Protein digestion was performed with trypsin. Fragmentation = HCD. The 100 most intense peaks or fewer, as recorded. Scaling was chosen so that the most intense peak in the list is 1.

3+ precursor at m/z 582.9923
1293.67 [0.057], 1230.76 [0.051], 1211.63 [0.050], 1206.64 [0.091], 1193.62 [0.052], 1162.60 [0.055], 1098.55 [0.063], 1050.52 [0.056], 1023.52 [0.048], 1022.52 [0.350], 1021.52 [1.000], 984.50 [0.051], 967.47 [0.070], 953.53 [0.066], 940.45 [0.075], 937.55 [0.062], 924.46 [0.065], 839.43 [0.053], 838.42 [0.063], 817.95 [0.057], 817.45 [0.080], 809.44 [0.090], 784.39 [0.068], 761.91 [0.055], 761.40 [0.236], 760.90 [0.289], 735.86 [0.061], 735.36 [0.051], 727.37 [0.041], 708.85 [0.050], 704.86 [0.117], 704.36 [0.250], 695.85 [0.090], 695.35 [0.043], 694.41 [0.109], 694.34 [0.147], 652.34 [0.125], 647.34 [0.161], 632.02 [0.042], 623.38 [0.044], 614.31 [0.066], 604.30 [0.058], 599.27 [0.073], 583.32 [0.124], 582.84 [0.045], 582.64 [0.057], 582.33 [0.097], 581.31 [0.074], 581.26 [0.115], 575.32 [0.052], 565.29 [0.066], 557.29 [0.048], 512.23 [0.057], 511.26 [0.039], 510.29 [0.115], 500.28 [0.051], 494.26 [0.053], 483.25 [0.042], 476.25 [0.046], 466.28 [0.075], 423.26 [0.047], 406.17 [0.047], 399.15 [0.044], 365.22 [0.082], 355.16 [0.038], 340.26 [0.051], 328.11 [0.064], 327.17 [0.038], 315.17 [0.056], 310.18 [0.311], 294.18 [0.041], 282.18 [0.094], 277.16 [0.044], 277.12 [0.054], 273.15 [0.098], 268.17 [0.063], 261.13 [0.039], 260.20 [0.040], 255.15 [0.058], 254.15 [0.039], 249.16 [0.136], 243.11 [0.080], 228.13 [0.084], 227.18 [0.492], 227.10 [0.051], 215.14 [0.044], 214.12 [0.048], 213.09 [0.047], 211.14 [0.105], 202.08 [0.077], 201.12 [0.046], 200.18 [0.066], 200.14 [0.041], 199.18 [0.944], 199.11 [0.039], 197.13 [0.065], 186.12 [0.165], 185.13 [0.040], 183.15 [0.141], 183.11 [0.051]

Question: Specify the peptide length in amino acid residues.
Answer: The peptide has 16 residues.

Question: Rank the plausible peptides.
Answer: ILLNSGKPDDALSIYK (very high, 99%)

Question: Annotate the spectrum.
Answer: 183.11: internal-LS-H2O; 185.13: internal-AL; 186.12: internal-GK; 199.18: a2; 200.14: internal-LN-CO; 200.18: a2 iso1; 201.12: internal-LS; 202.08: internal-NS; 213.09: internal-PD; 227.18: b2; 228.13: internal-LN; 249.16: internal-IY-CO; 255.15: internal-SGK-H2O; 273.15: internal-SGK; 277.16: internal-IY; 310.18: y2; 315.17: internal-LNS; 328.11: internal-PDD; 340.26: b3; 399.15: internal-PDDA; 423.26: y3; 510.29: y4; 511.26: y9^2+; 512.23: internal-PDDAL; 599.27: internal-PDDALS; 623.38: y5; 647.34: y12^2+; 694.41: y6; 695.85: y13-NH3^2+; 704.36: y13^2+; 704.86: y13^2+ iso1; 760.90: y14^2+; 761.40: y14^2+ iso1; 761.91: y14^2+ iso2; 809.44: y7; 817.45: y15^2+; 817.95: y15^2+ iso1; 924.46: y8; 1021.52: y9; 1022.52: y9 iso1; 1023.52: y9 iso2; 1206.64: y11; 1293.67: y12